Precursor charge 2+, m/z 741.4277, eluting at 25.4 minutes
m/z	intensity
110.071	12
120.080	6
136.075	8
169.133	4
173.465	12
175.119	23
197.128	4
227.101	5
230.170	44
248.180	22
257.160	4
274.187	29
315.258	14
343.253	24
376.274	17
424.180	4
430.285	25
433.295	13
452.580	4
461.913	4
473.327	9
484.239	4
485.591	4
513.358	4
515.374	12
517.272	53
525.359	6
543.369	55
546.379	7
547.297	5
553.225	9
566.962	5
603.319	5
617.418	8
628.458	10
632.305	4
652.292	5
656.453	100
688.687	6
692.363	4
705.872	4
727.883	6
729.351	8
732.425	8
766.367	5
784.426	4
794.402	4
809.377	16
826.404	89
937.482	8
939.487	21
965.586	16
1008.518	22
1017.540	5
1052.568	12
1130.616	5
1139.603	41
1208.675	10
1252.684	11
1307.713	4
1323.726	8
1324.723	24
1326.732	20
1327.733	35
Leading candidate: (+229.16)-LSLLPPDNEVR
Confidence: secure
Not ruled out: none
Mods: a TMT 6/10/11-plex tag on the N-terminus
Calculated monoisotopic mass: 1480.8452 Da
Precursor error: -3.0 ppm
Cleavages seen: 8 of 10
Protein: U3 small nucleolar ribonucleoprotein protein IMP3 (CTHT_0052200, G0SDL4)
Observed mass: 1480.841 Da
Labelled peaks: 656.45 (b4), 826.40 (y7), 543.37 (b3), 517.27 (y4), 230.17 (intact tag), 1139.60 (y10), 274.19 (y2), 430.29 (b2), 343.25 (b1), 175.12 (y1), 939.49 (y8), 965.59 (b7), 809.38 (y7-NH3), 315.26 (a1), 515.37 (a3), 1052.57 (y9), 1208.68 (b9), 628.46 (a4), 553.23 (internal-PPDNE), 729.35 (y6), 732.43 (p-H2O(2+)), 525.36 (b3-H2O), 652.29 (internal-PPDNEV), 424.18 (internal-PPDN), 257.16 (y2-NH3)

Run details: Species: Thermochaetoides thermophila. Conditions of this sample: strain: CGMCC 3.17990; material: mycelium; medium: CCM medium; time: 3 days growth; temperature: 30, 50 and 55 °C mixed in one TMT set; fraction: 3. The digestion used trypsin. Tandem mass spectra were obtained on Q Exactive Plus by means of HCD fragmentation.